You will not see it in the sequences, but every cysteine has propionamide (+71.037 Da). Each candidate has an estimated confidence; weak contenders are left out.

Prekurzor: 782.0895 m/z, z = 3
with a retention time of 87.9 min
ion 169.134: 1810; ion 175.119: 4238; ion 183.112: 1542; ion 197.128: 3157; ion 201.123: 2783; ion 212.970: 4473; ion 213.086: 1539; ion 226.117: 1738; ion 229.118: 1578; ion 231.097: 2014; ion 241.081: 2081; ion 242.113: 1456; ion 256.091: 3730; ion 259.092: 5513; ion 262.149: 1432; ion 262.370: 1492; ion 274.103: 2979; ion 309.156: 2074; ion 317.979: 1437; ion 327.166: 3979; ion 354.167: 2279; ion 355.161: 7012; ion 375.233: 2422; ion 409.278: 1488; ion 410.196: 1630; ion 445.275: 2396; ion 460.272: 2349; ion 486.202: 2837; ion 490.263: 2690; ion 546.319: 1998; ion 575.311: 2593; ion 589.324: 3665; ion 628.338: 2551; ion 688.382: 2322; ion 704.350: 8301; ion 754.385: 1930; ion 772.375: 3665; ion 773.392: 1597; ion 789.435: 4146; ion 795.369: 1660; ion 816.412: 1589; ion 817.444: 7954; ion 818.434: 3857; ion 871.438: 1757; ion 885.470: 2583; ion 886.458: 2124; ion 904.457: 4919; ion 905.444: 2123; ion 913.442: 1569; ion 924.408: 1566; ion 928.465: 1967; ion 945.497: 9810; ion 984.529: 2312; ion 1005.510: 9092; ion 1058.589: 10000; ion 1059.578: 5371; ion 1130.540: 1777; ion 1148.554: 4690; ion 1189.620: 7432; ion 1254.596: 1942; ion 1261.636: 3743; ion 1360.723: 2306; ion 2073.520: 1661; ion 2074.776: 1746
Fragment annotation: 460.272 y4 | 575.311 y5 +D | 688.382 y6 +L | 789.435 y7 +T | 904.457 y8 +D | 1005.510 y9 +T | 1148.554 y10 +E[Methyl] | 1261.636 y11 +L | 1360.723 y12 +V | 259.092 b2 +EE | 772.375 b7 | 885.470 b8 +L | 984.529 b9 +V | 886.458 y8-H2O | 1130.540 y10-H2O | 241.081 b2-H2O | 354.167 b3-H2O | 754.385 b7-H2O | 231.097 a2 | 409.278 internal PVLV
Likeliest peptide: EEIFGPVLVVLE[Methyl]TDTLDEAIK, 0.90
Modified residues: methylation on E12
Error: +0.2 ppm
Protein match: Methylmalonate-semialdehyde/malonate-semialdehyde dehydrogenase [acylating], mitochondrial (ALDH6A1, Q07536)
Residues: 418-438
Precursor neutral mass: 2343.247 Da
Residues whose order the peaks leave open: I3-V7, E18-K21

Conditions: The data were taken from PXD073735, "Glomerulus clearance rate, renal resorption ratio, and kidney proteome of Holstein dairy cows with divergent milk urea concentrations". The sample under study is from Bos taurus. Sample details: strain: German Holstein; material: kidney cortex and medulla; medium: total mixed ration, 15% crude protein. Digestion protease: trypsin. Instrument used: Q Exactive HF.